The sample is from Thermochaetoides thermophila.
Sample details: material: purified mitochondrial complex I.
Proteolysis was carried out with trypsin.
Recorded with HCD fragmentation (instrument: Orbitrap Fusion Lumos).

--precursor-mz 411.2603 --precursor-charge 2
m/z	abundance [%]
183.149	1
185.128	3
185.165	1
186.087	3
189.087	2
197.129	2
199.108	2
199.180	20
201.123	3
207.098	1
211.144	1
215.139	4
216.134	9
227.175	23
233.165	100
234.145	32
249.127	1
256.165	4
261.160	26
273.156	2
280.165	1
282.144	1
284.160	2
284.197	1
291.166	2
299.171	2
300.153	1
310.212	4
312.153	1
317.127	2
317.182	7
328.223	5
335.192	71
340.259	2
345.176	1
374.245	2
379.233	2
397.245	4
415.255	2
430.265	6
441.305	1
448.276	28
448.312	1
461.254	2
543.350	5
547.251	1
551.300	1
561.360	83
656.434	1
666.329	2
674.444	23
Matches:
#1 FLLITSK (99%)
Elemental formula: C40H68N8O10
Theoretical neutral mass: 820.5058 Da
Precursor mass error: +0.3 ppm
Share of listed intensity explained: 90%
Cleavages seen: 5 of 6
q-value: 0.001
Protein: Adenylyl cyclase-associated protein (CTHT_0034130, G0S645)
Taxon: Chaetomium thermophilum
Order not shown by the fragments: S6-K7
Interpreted peaks: 189.09 internal TS; 197.13 internal IT-18; 199.18 internal LL-28; 215.14 internal IT; 216.13 y2-18; 227.18 internal LL; 233.17 a2; 234.15 y2; 261.16 b2; 310.21 internal LIT-18; 317.18 y3-18; 328.22 internal LIT; 335.19 y3; 340.26 internal LLI; 374.25 b3; 415.26 internal LITS; 430.27 y4-18; 441.31 internal LLIT; 448.28 y4; 543.35 y5-18; 561.36 y5; 656.43 y6-18; 674.44 y6